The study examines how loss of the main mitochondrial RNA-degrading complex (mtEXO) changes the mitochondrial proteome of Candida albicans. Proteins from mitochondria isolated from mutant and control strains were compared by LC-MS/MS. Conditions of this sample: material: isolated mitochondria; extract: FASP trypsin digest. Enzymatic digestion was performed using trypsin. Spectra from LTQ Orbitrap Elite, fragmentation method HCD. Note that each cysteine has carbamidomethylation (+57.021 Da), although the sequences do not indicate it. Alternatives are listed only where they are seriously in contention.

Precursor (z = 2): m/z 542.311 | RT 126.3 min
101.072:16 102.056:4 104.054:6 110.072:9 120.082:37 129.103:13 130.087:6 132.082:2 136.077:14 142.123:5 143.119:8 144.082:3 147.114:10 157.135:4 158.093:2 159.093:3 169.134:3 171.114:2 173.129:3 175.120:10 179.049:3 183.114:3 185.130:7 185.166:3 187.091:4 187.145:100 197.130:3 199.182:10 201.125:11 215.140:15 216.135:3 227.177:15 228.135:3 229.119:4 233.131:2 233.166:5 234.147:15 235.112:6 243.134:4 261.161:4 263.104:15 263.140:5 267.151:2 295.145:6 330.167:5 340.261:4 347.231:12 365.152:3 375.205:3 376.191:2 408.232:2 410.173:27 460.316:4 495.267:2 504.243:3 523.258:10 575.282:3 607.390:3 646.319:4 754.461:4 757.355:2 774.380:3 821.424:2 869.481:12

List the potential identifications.
TLDFFIISK (confidence 0.99)

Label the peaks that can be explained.
y1	147.114
y2	234.147
y3	347.231
y4	460.316
y5	607.390
y6	754.461
y7	869.481
b2	215.140
b3	330.167
y1-H2O	129.103
y1-NH3	130.087
y2-H2O	216.135
b2-H2O	197.130
a2	187.145
internal IS-CO	173.129
internal IS-H2O	183.114
internal II-CO	199.182
internal IS	201.125
internal II	227.177
internal LD	229.119
internal FI-CO	233.166
internal FI	261.161
internal DF	263.104
internal FF-CO	267.151
internal FF	295.145
internal LDF	376.191
internal FFI	408.232
internal DFF	410.173
internal LDFF	523.258
imm F	120.082

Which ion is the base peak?
m/z 187.145 is assigned as a2, that is, the first 2 residues (TL), charge 1+, minus CO.

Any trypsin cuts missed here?
No, none.

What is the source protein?
Signal recognition particle receptor subunit alpha homolog (SRP101, A0A1D8PP06), residues 479 to 487.

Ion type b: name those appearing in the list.
b2 and b3.